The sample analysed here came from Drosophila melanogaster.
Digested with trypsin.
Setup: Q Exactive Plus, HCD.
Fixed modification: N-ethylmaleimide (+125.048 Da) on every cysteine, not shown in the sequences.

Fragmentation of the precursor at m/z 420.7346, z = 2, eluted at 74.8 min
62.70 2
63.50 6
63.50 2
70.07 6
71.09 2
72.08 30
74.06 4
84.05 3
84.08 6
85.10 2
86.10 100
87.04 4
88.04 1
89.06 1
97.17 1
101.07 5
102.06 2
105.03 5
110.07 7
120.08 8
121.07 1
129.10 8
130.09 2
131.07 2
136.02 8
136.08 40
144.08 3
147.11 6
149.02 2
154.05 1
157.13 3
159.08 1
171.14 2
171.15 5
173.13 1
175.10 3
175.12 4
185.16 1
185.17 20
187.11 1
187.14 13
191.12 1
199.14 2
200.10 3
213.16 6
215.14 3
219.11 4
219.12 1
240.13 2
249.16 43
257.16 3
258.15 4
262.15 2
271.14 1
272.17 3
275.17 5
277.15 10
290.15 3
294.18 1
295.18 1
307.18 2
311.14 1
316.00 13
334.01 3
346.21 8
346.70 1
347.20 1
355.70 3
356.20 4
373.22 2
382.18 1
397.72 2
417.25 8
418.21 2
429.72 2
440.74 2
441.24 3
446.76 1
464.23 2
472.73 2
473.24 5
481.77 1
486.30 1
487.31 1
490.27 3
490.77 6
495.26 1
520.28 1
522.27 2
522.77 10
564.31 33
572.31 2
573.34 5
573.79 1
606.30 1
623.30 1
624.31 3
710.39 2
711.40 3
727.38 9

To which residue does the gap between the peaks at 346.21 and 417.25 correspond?
Delta = 71.04; match: alanine (A) (residue mass 71.04).

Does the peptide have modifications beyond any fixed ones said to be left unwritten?
Nope.

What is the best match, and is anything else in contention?
LYFAAQK (99%)

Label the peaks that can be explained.
imm(Q-NH3) = 84.05, imm(K-NH3) = 84.08, imm(L/I) = 86.10, imm(Q) = 101.07, imm(F) = 120.08, y1-H2O = 129.10, y1-NH3 = 130.09, imm(Y) = 136.08, y1 = 147.11, int FA-CO = 191.12, int AQ = 200.10, int FA = 219.11, a2 = 249.16, y2-H2O = 257.16, y2-NH3 = 258.15, int AAQ = 271.14, y2 = 275.17, b2 = 277.15, int FAA = 290.15, int YF = 311.14, y3 = 346.21, int YFA = 382.18, y4 = 417.25, int FAAQ = 418.21, b4 = 495.26, y5 = 564.31, y6 = 727.38
Likely interfering peptide: LVVSM(ox)HSLTPR/3 at m/z 419.23, with y1 = 175.12, b2 = 213.16, y2 = 272.17, y3 = 373.22, y4 = 486.30, y5 = 573.34, y6 = 710.39